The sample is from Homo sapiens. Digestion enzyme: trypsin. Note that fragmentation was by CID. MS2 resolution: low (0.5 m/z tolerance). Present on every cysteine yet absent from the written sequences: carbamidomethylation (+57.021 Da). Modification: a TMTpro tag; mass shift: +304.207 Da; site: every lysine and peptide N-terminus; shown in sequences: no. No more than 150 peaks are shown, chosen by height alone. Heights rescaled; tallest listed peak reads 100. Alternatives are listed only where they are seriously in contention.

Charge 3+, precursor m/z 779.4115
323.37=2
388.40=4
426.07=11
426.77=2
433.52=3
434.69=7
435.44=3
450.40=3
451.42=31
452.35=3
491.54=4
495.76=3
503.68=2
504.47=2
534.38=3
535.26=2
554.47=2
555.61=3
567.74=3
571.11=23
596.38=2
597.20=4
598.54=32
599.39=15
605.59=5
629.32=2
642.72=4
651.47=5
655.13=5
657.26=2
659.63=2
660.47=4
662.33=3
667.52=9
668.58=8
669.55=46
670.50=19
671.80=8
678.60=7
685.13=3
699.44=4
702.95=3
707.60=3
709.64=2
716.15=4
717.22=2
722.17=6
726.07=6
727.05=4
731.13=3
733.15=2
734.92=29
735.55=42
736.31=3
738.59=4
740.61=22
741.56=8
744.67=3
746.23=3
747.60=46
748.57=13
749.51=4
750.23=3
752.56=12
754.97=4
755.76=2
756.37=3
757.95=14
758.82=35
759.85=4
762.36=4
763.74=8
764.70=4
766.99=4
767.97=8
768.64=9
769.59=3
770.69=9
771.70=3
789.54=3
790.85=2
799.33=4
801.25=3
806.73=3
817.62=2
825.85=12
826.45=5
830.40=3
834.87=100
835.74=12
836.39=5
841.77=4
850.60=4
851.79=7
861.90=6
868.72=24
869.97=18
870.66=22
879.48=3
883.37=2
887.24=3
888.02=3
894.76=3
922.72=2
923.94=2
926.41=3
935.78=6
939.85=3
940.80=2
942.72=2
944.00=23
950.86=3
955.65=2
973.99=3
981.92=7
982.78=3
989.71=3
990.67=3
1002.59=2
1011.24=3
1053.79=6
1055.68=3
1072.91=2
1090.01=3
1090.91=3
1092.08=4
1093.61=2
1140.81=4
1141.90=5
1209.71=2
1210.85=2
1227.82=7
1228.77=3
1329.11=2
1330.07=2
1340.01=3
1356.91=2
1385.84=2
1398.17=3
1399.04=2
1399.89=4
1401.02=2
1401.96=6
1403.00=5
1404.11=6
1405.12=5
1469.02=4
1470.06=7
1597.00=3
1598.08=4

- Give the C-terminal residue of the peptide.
  K = lysine.

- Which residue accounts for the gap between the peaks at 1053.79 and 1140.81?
  The step is 87.02; serine (S) has residue mass 87.03 and matches it.

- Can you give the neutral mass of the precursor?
  Subtract 1.00728 from the m/z and multiply the result by 3: 2335.213 Da.

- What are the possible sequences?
  - QAYTGNNSSQIQAAM(ox)K: almost certain, 99%

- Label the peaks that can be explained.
  y1 (451.42); y2 (598.54); y3 (669.55); y4 (740.61); y5 (868.72); b2 (504.47); b3 (667.52); b4 (768.64); b7 (1053.79); b8 (1140.81); b8^2 (571.11); b9 (1227.82); b11^2 (734.92); b12 (1597.00); b13^2 (834.87); y11-H2O^2 (747.60); y1 13C (452.35); y2 13C (599.39); y3 13C (670.50); y4 13C (741.56); b4 13C (769.59); b9 13C (1228.77)